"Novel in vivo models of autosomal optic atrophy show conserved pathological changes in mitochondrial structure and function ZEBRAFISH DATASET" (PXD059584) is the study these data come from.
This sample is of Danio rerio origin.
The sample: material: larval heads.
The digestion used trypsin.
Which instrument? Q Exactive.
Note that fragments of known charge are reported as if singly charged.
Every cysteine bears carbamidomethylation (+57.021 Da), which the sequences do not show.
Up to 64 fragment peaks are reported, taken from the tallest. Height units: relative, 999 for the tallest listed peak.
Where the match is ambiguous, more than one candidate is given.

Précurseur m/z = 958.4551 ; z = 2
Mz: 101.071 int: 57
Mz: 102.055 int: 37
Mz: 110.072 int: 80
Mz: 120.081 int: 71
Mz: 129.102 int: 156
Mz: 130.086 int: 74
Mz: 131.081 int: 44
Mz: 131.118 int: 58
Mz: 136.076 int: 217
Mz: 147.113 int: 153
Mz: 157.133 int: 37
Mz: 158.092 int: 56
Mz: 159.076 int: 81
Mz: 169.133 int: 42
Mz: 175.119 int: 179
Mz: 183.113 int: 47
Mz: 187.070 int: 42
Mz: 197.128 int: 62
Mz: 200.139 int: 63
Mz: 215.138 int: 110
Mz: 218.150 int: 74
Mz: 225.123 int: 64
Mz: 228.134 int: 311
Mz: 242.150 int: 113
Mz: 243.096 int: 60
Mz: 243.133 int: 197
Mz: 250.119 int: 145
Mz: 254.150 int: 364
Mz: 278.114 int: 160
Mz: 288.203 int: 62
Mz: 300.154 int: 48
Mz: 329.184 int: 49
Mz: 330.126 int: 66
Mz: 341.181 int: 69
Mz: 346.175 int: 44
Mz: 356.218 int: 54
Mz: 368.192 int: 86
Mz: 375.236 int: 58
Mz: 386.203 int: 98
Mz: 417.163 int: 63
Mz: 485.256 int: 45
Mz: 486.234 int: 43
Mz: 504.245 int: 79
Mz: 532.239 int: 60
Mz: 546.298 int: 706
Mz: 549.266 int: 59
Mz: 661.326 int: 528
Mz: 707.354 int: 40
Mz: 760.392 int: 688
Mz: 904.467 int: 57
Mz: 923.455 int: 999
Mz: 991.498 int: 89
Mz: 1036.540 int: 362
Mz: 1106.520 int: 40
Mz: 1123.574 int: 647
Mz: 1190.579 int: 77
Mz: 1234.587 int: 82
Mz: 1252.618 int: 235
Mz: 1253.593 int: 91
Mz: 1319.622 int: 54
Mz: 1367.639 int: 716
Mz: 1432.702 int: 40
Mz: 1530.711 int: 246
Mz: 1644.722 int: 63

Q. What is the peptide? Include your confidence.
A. GTLNYDESLYVN(deam)GNSLR
Reliability: 99%

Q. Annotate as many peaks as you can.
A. 102.055 = immonium E, 131.081 = a2, 136.076 = immonium Y, 158.092 = y1-17, 159.076 = b2, 175.119 = y1, 197.128 = internal TL-18, 200.139 = internal LN-28, 215.138 = internal TL, 228.134 = internal LN, 250.119 = internal NY-28, 254.150 = b3-18, 278.114 = internal NY, 288.203 = y2, 329.184 = internal TLN, 368.192 = b4-18, 375.236 = y3, 386.203 = b4, 532.239 = b5-17, 546.298 = y5, 549.266 = b5, 661.326 = y6, 760.392 = y7, 923.455 = y8, 1036.540 = y9, 1123.574 = y10, 1252.618 = y11, 1367.639 = y12, 1530.711 = y13

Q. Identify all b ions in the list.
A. b2, b4 and b5.

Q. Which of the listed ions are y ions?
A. y1, y2, y3, y5, y6, y7, y8, y9, y10, y11, y12 and y13.

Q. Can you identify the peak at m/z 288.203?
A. The peak at m/z 288.203 belongs to y2, i.e. the last 2 residues (LR), charge 1+.

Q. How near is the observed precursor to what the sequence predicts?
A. We calculate m/z 958.4552, so the error is -0.2 ppm.